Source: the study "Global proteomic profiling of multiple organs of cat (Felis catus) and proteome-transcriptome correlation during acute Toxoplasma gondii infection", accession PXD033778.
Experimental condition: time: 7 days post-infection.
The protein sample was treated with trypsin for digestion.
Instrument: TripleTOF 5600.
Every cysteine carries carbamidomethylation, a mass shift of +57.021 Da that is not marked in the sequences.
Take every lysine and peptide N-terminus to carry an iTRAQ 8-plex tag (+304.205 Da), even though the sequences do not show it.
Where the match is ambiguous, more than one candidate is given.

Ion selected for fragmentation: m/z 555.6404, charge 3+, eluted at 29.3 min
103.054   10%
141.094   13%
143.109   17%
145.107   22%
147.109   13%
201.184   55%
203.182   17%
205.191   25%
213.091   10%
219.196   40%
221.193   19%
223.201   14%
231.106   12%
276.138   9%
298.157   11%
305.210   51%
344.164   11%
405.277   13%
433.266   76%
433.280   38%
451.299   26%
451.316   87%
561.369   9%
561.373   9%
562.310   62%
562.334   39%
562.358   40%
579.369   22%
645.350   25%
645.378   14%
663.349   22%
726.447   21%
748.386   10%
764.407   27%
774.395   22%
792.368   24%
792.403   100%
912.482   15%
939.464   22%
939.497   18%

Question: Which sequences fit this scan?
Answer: QETEFFQK - 0.99

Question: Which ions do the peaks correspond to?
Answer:
intact tag 305.210
a1 405.277
b1 433.266
y1 451.316
b2 562.310
y2-NH3 562.358
y2 579.369
b3-H2O 645.350
b3 663.349
y3 726.447
a4 764.407
b4-H2O 774.395
b4 792.403
b5 939.464

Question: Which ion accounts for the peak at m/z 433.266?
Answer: m/z 433.266 represents b1, namely the first residue (Q), charge 1+.

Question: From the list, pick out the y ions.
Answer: y1, y2 and y3.

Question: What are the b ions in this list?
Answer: b1, b2, b3, b4 and b5.

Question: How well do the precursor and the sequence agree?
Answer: Calculated m/z 555.6416 implies an error of -2.2 ppm.